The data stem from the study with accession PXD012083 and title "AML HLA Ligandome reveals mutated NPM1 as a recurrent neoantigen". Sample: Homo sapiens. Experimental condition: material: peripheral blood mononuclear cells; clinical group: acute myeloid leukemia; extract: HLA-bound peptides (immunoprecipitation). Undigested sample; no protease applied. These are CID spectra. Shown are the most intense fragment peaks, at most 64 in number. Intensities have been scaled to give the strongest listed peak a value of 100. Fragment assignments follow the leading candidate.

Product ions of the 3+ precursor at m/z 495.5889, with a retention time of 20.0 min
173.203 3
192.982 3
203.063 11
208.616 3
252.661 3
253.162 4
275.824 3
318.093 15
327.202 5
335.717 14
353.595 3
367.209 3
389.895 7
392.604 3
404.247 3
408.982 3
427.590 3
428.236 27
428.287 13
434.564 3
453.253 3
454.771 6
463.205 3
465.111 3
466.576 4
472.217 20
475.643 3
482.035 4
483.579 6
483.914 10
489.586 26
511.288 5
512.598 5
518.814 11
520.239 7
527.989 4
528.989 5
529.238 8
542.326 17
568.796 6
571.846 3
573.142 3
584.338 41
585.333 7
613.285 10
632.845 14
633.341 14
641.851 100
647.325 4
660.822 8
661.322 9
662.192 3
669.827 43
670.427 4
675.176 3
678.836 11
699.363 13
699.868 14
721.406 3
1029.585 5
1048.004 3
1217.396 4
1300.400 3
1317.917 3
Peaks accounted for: 203.063 -> b_2 | 318.093 -> b_3 | 327.202 -> y_6-NH3²⁺ | 335.717 -> y_6²⁺ | 367.209 -> KTH internal | 389.895 -> y_10³⁺ | 404.247 -> y_7²⁺ | 428.236 -> y_11³⁺ | 428.287 -> y_4 | 454.771 -> y_8²⁺ | 463.205 -> b_8-H2O²⁺ | 466.576 -> y_12³⁺ | 472.217 -> b_8²⁺ | 489.586 -> p-H2O³⁺ | 518.814 -> y_9²⁺ | 520.239 -> b_9-H2O²⁺ | 529.238 -> b_9²⁺ | 542.326 -> y_5 | 584.338 -> y_10²⁺ | 613.285 -> b_11²⁺ | 632.845 -> y_11-H2O²⁺ | 633.341 -> y_11-NH3²⁺ | 641.851 -> y_11²⁺ | 660.822 -> b_12-H2O²⁺ | 661.322 -> b_12-NH3²⁺ | 669.827 -> b_12²⁺ | 670.427 -> y_6 | 699.363 -> y_12²⁺ | 699.868 -> y_12²⁺ iso1
Proposed sequence: SDDMKTHKNPALK, secure
Monoisotopic mass: 1483.7453 Da
Precursor error: -0.3 ppm
From protein: Adenylyl cyclase-associated protein 1 (CAP1, Q01518)
Location: 275-287
Protein's organism: Homo sapiens
Observed mass: 1483.745 Da
Order taken from the database: P10-A11